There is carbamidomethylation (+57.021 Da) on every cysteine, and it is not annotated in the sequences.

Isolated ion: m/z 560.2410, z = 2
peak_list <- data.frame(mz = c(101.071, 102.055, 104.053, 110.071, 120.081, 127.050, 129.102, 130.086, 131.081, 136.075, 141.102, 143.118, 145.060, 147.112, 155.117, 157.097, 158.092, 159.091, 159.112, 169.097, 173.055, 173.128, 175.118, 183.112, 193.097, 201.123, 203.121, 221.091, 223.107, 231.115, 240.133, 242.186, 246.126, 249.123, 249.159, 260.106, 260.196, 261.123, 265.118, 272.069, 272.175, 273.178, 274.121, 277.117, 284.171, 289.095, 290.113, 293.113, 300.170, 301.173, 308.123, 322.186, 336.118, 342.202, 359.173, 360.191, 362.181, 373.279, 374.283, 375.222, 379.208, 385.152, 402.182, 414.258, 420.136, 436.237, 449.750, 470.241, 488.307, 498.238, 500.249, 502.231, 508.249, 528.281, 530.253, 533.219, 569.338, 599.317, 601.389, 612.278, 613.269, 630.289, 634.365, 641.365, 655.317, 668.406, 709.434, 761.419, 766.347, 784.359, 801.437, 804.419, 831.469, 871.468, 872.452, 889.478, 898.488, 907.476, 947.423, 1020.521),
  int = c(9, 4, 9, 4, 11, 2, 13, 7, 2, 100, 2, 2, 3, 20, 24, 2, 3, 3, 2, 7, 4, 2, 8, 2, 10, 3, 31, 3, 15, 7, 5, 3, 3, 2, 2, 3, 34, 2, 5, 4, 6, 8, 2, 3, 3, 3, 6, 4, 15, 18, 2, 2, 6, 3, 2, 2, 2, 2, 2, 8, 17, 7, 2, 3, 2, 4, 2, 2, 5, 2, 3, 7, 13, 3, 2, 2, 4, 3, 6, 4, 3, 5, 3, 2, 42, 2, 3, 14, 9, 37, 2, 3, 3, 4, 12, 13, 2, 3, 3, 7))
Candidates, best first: {"DGYEFEGFR": 0.99}
Share of listed intensity explained: 36%; Bonds covered: 7 of 8; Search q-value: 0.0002; Protein match: Serine/arginine-rich splicing factor 1B-like (LOC116287873, A0A6P8HD20); Order not fixed by the main ion series: D1-G2
Fragment ions: y1 at 175.118, y2 at 322.186, y3 at 379.208, y4 at 508.249, y5 at 655.317, y6 at 784.359, y7 at 947.423, b2 at 173.055, b3 at 336.118, y1-NH3 at 158.092, y3-NH3 at 362.181, y6-H2O at 766.347, a2 at 145.060, a3 at 308.123, Imm-E at 102.055, Imm-F at 120.081, Imm-Y at 136.075

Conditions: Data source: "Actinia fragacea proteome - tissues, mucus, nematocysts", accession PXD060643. The specimen is from Actinia fragacea. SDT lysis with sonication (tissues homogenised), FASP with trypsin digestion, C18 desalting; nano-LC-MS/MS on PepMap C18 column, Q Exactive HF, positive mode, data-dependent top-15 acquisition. Conditions of this sample: material: nematocysts; extract: SDT buffer protein extract, trypsin digest. The proteins underwent trypsin digestion. For these measurements the instrument was Q Exactive HF.